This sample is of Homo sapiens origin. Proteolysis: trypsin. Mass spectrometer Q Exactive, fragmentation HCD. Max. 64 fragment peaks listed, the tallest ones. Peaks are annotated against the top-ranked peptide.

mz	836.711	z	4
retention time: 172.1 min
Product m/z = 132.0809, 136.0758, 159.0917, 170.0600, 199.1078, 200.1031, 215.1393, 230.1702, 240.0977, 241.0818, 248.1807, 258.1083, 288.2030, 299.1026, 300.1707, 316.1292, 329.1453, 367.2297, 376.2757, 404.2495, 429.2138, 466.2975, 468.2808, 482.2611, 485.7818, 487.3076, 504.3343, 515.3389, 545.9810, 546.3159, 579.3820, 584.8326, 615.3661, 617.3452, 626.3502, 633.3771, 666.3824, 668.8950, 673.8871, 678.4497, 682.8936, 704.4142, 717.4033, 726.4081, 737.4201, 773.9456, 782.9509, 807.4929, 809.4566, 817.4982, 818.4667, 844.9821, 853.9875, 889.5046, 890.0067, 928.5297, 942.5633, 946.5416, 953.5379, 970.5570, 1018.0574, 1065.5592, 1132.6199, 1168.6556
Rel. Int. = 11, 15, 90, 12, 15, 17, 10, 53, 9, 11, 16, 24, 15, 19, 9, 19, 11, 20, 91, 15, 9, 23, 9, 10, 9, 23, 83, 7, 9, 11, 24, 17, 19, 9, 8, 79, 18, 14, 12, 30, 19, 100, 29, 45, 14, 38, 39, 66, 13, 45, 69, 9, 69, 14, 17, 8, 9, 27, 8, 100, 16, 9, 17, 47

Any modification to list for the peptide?
Yes; a TMT 6/10/11-plex tag on the N-terminus, oxidation on M8 and a TMT 6/10/11-plex tag on K25.

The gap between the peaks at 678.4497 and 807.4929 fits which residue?
Taking the difference yields 129.0432, in agreement with glutamate (E), residue mass 129.0426.

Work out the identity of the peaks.
y1 (376.28) | y2 (504.33) | y3 (633.38) | y4 (704.41) | y5 (817.50) | y6 (946.54) | y7 (1132.62) | b1 (367.23) | b2 (466.30) | b3 (579.38) | b4 (678.45) | b5 (807.49) | b5++ (404.25) | b6 (970.56) | b6++ (485.78) | y2-NH3 (487.31) | y3-H2O (615.37) | y6-H2O (928.53) | a6 (942.56) | internal-AQ (200.10) | internal-TL (215.14) | internal-QE-H2O (240.10) | internal-QE (258.11) | internal-LW (300.17) | internal-WE (316.13) | internal-AQE (329.15) | internal-ELW (429.21) | imm Y (136.08) | imm W (159.09) | whole tag (230.17)

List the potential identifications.
[TMT6plex]-HVLVEYPM[Oxidation]TLSLAAAQELWELAEQK[TMT6plex] (fairly high, 90%)

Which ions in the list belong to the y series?
y1, y2, y3, y4, y5, y6 and y7.

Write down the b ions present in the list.
b1, b2, b3, b4, b5 and b6.